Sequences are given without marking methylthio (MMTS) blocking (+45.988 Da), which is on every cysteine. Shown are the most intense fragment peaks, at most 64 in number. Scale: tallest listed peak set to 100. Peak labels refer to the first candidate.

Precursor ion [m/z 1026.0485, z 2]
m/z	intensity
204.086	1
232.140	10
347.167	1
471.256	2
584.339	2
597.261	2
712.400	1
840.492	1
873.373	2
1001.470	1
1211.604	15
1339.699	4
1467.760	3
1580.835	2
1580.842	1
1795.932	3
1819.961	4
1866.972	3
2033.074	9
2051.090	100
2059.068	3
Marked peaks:
mz,ion
232.140,y2
347.167,y3
597.261,y5
873.373,y7
1001.470,y8
1211.604,y10
1339.699,y11
1467.760,y12
1580.842,y13
1795.932,y15
1866.972,y16
471.256,b5
584.339,b6
712.400,b7
840.492,b8
1819.961,b16
2051.090,precursor
Candidate: ALASQLQKPIKFEYSN(+0.98)GR
Assignment confidence: 0.99
Next best: -
Modifications: deamidation on N16 | Elemental formula: C92H147N25O28 | Mass error: -1.1 ppm | Share of listed intensity explained: 91% | Precursor neutral mass: 2050.082 Da

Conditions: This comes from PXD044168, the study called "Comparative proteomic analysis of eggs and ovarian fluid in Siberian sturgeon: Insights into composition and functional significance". Source species: Acipenser baerii. Proteins were subjected to digestion with trypsin. The measurements were made on Orbitrap Exploris 480.